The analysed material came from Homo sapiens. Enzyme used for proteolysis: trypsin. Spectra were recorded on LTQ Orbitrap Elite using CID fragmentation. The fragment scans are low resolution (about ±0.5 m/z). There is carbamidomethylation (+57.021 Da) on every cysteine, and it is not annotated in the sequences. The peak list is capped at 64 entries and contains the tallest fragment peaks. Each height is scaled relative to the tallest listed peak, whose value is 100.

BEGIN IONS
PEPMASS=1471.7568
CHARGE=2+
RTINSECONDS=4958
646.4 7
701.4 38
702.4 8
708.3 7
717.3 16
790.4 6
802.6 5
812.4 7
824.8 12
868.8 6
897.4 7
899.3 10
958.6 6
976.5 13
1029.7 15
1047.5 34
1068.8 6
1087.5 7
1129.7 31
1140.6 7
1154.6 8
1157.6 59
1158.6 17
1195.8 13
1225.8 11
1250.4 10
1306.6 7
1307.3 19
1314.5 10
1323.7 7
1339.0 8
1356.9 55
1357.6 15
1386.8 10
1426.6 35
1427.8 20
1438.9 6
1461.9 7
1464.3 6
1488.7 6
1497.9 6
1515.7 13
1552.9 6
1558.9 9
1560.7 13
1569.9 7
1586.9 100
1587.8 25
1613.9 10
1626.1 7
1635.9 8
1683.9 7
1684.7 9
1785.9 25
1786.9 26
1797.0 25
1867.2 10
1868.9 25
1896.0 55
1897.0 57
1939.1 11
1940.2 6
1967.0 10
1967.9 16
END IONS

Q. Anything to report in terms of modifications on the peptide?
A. No modifications to list.

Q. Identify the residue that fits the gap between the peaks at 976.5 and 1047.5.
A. For a gap of 71.0, the match is alanine (A), with residue mass 71.0.

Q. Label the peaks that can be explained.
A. 701.4: y6, 976.5: y8 +FQ, 1047.5: y9 +A, 1356.9: y12 +PLV, 1427.8: y13 +A, 1785.9: y16 +PCT, 1195.8: y22(2+), 1029.7: b10, 1157.6: b11 +Q, 1515.7: b14 +PCT, 1586.9: b15 +A, 1683.9: b16 +P, 1797.0: b17 +L, 1896.0: b18 +V, 1967.0: b19 +A, 1250.4: b23(2+), 812.4: y7-NH3, 958.6: y8-H2O, 897.4: b8-H2O, 1140.6: b11-NH3, 1497.9: b14-H2O, 1569.9: b15-NH3, 1939.1: a19, 702.4: y6+i, 1158.6: b11+i, 1587.8: b15+i, 1786.9: y16+i, 1897.0: b18+i

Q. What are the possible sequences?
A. {"SVLRPSQFGGQPCTAPLVAFQPCIPSK": 0.99}

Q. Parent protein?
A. Complement component C6 (C6, P13671), residues 105 to 131.

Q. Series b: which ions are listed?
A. b10, b11, b14, b15, b16, b17, b18, b19 and b23.

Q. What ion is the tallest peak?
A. It is b15 at m/z 1586.9: the first 15 residues (SVLRPSQFGGQPCTA), charge 1+.

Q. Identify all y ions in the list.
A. y6, y8, y9, y12, y13, y16 and y22.